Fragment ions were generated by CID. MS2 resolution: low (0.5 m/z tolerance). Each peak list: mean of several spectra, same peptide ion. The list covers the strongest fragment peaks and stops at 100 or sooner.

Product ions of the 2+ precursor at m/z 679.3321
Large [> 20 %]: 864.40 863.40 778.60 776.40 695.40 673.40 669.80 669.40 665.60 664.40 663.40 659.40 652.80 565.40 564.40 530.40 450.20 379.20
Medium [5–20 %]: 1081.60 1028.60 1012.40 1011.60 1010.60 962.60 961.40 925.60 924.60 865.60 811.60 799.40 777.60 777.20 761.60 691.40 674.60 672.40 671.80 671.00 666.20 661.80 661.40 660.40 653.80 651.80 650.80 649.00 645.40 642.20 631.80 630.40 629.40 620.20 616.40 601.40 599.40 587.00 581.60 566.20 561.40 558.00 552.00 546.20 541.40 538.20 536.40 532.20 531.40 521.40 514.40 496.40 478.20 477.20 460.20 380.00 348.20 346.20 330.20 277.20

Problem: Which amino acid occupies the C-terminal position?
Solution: The residue is arginine (R).

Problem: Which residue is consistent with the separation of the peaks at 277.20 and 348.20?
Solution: The gap comes to 71.00. The residue that fits is alanine (A), residue mass 71.04.

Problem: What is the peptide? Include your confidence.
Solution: EFAFSIVNAGM[Oxidation]R 99%

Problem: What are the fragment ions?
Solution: 379.20 y_3, 450.20 y_4, 564.40 y_5, 663.40 y_6, 776.40 y_7, 863.40 y_8, 1010.60 y_9, 1081.60 y_10, 541.40 y_10^2, 277.20 b_2, 348.20 b_3, 695.40 b_6, 645.40 y_6-H2O, 330.20 b_3-H2O, 477.20 b_4-H2O, 565.40 y_5 M+1, 664.40 y_6 M+1, 864.40 y_8 M+1, 1011.60 y_9 M+1

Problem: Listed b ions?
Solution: b2, b3 and b6.

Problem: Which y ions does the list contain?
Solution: y3, y4, y5, y6, y7, y8, y9 and y10.